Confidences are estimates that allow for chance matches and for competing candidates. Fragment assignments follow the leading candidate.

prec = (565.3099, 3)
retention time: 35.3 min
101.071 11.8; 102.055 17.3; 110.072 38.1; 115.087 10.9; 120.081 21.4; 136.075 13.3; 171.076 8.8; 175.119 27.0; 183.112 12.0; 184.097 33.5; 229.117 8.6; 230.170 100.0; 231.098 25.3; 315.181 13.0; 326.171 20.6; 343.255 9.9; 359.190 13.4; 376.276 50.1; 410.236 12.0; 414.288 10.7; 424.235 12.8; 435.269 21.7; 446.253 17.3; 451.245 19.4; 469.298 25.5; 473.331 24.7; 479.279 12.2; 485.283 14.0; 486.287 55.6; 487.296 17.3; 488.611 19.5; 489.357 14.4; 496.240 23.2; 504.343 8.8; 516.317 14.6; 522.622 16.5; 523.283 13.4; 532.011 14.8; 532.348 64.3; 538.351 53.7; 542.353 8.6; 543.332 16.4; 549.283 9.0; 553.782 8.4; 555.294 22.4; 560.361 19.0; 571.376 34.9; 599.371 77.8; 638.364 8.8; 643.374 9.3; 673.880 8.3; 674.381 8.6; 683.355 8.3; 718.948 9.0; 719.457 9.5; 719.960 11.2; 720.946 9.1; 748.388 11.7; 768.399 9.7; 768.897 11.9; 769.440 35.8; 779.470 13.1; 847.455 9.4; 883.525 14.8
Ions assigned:
231.098: y2 +PD
748.388: y4 +C(cam)K(tmt)
315.181: b3 2+ +(tmt)-RNE
847.455: b5 +AF
424.235: b5 2+
553.782: b7 2+ +VC(cam)
683.355: b4-NH3
102.055: imm E
120.081: imm F
230.170: tag ion
Best match: (tmt)-RNEAFVC(cam)K(tmt)PD (about even)

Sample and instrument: The analysed material came from Mus musculus. Conditions of this sample: material: liver; extract: phosphopeptides (IMAC enrichment). Proteolytic enzyme: trypsin. Setup: Q Exactive Plus, HCD.